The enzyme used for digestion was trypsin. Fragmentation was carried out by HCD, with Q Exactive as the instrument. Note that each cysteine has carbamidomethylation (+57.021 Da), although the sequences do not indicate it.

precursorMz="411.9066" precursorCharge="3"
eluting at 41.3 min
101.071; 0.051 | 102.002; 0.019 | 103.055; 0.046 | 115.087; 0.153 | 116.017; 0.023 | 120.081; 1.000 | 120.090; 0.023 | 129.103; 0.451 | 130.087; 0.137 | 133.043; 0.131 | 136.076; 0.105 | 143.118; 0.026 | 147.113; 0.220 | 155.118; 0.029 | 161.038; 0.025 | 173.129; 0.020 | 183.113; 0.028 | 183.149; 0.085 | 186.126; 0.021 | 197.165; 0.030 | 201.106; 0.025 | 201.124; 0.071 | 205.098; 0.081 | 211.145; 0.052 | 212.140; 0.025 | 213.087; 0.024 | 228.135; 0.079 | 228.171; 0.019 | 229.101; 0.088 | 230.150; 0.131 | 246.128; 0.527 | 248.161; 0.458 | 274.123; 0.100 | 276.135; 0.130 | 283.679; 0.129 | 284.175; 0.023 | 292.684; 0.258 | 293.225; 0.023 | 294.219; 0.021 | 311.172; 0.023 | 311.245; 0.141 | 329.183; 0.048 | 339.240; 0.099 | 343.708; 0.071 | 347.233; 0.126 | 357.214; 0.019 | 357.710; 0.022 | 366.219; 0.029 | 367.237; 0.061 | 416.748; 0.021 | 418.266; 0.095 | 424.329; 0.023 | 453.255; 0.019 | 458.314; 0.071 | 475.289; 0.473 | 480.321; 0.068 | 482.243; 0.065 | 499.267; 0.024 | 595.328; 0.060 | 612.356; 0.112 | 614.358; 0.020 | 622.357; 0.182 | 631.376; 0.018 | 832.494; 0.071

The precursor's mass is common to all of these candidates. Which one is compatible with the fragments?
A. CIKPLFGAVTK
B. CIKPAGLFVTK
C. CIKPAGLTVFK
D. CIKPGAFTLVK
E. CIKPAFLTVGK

A
How many b and y ions match? 11 for A, 7 for B, 5 for C, 5 for D and 5 for E.

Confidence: 0.99
Marked peaks:
120.081 → imm(F)
129.103 → y(1)-H2O
130.087 → y(1)-NH3
133.043 → a(1)
147.113 → y(1)
183.149 → int PL-CO
201.124 → y(4)-NH3^2
205.098 → int FG
211.145 → int PL
228.135 → int GAV
230.150 → y(2)-H2O
246.128 → a(2)
248.161 → y(2)
274.123 → b(2)
276.135 → int FGA
329.183 → int GAVT
339.240 → int IKP
347.233 → y(3)
416.748 → y(8)^2
418.266 → y(4)
475.289 → y(5)
482.243 → b(4)-NH3
499.267 → b(4)
595.328 → b(5)-NH3
612.356 → b(5)
622.357 → y(6)
832.494 → y(8)